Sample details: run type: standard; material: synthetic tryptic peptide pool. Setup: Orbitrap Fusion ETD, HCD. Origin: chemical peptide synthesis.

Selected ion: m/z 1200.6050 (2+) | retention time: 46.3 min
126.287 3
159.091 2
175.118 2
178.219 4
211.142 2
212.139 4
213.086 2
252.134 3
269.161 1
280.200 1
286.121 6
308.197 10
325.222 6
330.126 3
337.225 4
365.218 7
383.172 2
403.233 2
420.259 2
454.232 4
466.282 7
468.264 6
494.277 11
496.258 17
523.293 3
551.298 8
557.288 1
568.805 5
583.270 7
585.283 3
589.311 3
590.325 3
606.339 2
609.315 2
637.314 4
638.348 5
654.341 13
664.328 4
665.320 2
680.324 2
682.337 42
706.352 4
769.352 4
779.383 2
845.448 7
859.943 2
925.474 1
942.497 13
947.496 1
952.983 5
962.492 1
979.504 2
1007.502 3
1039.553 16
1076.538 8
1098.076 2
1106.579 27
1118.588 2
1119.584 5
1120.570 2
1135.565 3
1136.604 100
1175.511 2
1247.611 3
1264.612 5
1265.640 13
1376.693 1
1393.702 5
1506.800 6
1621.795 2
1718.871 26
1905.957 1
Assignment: MGPPLWPDLQEPPPPGTSSQIR (99%)
Modifications: none
Theoretical neutral mass: 2399.1944 Da
Mass error: +0.5 ppm
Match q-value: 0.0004
Order not fixed by the main ion series: M1-G2, P15-T17, S18-I21
Marked peaks: 175.118 is y1, 590.325 is y5, 845.448 is y8, 942.497 is y9, 1039.553 is y10, 1136.604 is y11, 568.805 is y11²⁺, 1265.640 is y12, 1393.702 is y13, 1506.800 is y14, 1621.795 is y15, 1718.871 is y16, 859.943 is y16²⁺, 952.983 is y17²⁺, 1106.579 is y20²⁺, 286.121 is b3, 383.172 is b4, 496.258 is b5, 682.337 is b6, 779.383 is b7, 1007.502 is b9, 1135.565 is b10, 1264.612 is b11, 925.474 is y9-NH3, 1118.588 is y11-H2O, 1119.584 is y11-NH3, 1376.693 is y13-NH3, 1098.076 is y20-NH3²⁺, 664.328 is b6-H2O, 468.264 is a5, 654.341 is a6, 979.504 is a9, 211.142 is int. PL, 213.086 is int. PD, 252.134 is int. GPP, 308.197 is int. PPL, 365.218 is int. GPPL, 454.232 is int. PDLQ, 494.277 is int. PPLW, 583.270 is int. PDLQE, 680.324 is int. PDLQEP, 706.352 is int. PPLWPD, 159.091 is imm(W), 1120.570 is y11-NH3 isotope